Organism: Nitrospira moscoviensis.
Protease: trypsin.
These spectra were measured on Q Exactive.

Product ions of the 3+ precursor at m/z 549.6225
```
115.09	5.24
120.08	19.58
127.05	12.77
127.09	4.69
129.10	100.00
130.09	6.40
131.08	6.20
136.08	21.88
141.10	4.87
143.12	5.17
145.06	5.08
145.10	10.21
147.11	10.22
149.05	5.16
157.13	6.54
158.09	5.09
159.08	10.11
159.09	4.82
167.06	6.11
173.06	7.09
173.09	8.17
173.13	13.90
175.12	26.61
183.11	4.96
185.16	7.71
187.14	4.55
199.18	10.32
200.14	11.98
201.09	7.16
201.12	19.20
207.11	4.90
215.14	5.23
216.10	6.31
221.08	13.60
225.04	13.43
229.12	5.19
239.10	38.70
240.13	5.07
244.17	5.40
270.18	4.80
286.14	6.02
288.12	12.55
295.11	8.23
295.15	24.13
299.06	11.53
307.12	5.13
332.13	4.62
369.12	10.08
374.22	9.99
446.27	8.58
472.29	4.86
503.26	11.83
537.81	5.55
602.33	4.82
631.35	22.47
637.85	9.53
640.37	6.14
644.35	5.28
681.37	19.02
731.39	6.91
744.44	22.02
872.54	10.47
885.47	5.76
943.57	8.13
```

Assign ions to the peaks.
175.12 y(1) +R, 374.22 y(3) +AQ, 503.26 y(4) +E, 631.35 y(5) +K, 744.44 y(6) +L, 872.54 y(7) +K, 943.57 y(8) +A, 472.29 y(8)²⁺, 537.81 y(9)²⁺ +M, 602.33 y(10)²⁺ +E, 637.85 y(11)²⁺ +A, 681.37 y(12)²⁺ +S, 173.06 b(2) +GD, 286.14 b(3) +L, 158.09 y(1)-NH3, 145.06 a(2), 288.12 SAE internal, 332.13 AEM internal

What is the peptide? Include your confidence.
GDLSAEMAKLKEAQR
How sure: confident

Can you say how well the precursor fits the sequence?
Computed m/z 549.6225, giving -0.1 ppm error.

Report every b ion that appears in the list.
b2 and b3.

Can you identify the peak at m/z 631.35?
The ion observed at m/z 631.35 is y(5). It represents the last 5 residues (KEAQR), charge 1+.